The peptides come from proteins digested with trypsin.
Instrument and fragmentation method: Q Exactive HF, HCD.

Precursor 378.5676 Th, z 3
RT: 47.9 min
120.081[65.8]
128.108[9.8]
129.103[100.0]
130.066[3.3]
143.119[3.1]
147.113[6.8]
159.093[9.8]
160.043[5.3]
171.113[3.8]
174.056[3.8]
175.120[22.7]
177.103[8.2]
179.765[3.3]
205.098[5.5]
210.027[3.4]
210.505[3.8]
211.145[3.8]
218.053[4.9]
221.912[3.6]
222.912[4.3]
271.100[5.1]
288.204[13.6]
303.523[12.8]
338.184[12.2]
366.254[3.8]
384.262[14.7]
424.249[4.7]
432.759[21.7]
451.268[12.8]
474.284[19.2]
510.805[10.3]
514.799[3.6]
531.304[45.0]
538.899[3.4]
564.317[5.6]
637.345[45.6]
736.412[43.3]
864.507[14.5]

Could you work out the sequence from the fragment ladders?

Neutral mass 1132.681 Da (precursor m/z 378.5676, 3+).

Start at 19.018 (water plus a proton) and follow the y series from the C-terminus:
y1 175.120: +156.102 = R
y2 338.184: +163.064 = Y
y3 451.268: +113.084 = L/I
y4 637.345: +186.077 = W
y5 736.412: +99.067 = V
y6 864.507: +128.095 = K
Spacing between the final y ion and MH+: 269.18 = a gap consistent with L/I + R

These singly charged ions give only part of the sequence: [269.18 Da]KVWLYR. Each L may be isoleucine.

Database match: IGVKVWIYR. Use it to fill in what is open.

Gap 269.18 -> IGV (269.174)
Whole peptide: calculated 1132.676 Da, measured 1132.681.

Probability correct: 99%
Peak labels: {"y1": 175.120, "y2": 338.184, "y3": 451.268, "y4": 637.345, "y5": 736.412, "y6": 864.507, "y6^2": 432.759, "y8^2": 510.805, "b2": 171.113, "y6-NH3^2": 424.249, "a2": 143.119, "int(GVKV)": 384.262, "imm. W": 159.093}